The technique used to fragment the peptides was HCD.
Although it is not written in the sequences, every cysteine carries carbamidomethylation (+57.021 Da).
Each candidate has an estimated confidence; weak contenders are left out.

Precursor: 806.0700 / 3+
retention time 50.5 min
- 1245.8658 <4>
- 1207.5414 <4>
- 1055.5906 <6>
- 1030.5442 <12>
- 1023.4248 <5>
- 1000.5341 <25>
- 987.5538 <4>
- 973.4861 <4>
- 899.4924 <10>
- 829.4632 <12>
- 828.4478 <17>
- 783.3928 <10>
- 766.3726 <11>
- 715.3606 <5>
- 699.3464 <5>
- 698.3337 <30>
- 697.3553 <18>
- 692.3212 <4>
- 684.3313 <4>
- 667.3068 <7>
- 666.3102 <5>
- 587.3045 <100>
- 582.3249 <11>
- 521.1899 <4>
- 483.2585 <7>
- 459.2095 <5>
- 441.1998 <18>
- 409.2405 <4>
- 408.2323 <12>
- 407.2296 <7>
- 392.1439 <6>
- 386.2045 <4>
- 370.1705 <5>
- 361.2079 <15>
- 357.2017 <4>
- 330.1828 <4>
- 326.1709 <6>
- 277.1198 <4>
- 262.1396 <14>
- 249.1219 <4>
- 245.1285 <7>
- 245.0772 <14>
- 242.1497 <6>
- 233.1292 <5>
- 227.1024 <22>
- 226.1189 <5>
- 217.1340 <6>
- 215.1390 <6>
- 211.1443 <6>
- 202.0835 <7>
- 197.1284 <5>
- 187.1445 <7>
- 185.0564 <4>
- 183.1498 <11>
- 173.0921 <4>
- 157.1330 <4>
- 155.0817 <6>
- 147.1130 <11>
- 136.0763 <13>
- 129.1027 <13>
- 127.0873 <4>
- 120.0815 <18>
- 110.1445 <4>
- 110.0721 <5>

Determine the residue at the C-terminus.
Lysine [K].

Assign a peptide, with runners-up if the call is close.
SNPGTNLVFEDEITALQPEVDK
ID confidence: high, 99%
Other candidates: none

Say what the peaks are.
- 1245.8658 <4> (unassigned)
- 1207.5414 <4> (unassigned)
- 1055.5906 <6> (unassigned)
- 1030.5442 <12> (unassigned)
- 1023.4248 <5> (unassigned)
- 1000.5341 <25> (y9)
- 987.5538 <4> (unassigned)
- 973.4861 <4> (unassigned)
- 899.4924 <10> (y8)
- 829.4632 <12> (unassigned)
- 828.4478 <17> (y7)
- 783.3928 <10> (b8)
- 766.3726 <11> (b8-NH3)
- 715.3606 <5> (y6)
- 699.3464 <5> (unassigned)
- 698.3337 <30> (y6-NH3)
- 697.3553 <18> (y6-H2O)
- 692.3212 <4> (unassigned)
- 684.3313 <4> (b7)
- 667.3068 <7> (b7-NH3)
- 666.3102 <5> (unassigned)
- 587.3045 <100> (y5)
- 582.3249 <11> (PGTNLV internal)
- 521.1899 <4> (FEDE internal)
- 483.2585 <7> (PGTNL internal)
- 459.2095 <5> (DEIT internal)
- 441.1998 <18> (PEVD internal)
- 409.2405 <4> (unassigned)
- 408.2323 <12> (unassigned)
- 407.2296 <7> (unassigned)
- 392.1439 <6> (FED internal)
- 386.2045 <4> (GTNL internal)
- 370.1705 <5> (NPGT internal)
- 361.2079 <15> (y3)
- 357.2017 <4> (unassigned)
- 330.1828 <4> (unassigned)
- 326.1709 <6> (PEV internal)
- 277.1198 <4> (FE internal)
- 262.1396 <14> (y2)
- 249.1219 <4> (FE-CO internal)
- 245.1285 <7> (unassigned)
- 245.0772 <14> (ED internal)
- 242.1497 <6> (LQ internal)
- 233.1292 <5> (unassigned)
- 227.1024 <22> (PE internal)
- 226.1189 <5> (QP internal)
- 217.1340 <6> (unassigned)
- 215.1390 <6> (IT internal)
- 211.1443 <6> (unassigned)
- 202.0835 <7> (b2)
- 197.1284 <5> (IT-H2O internal)
- 187.1445 <7> (IT-CO internal)
- 185.0564 <4> (b2-NH3)
- 183.1498 <11> (unassigned)
- 173.0921 <4> (TA internal)
- 157.1330 <4> (unassigned)
- 155.0817 <6> (PG internal)
- 147.1130 <11> (y1)
- 136.0763 <13> (unassigned)
- 129.1027 <13> (y1-H2O)
- 127.0873 <4> (PG-CO internal)
- 120.0815 <18> (imm. F)
- 110.1445 <4> (unassigned)
- 110.0721 <5> (unassigned)

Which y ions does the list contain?
y1, y2, y3, y5, y6, y7, y8 and y9.

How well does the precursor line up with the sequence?
Computed m/z 806.0675, giving +3.2 ppm error.

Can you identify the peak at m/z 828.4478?
The peak at m/z 828.4478 is assigned to y7, which represents the last 7 residues (LQPEVDK), charge 1+.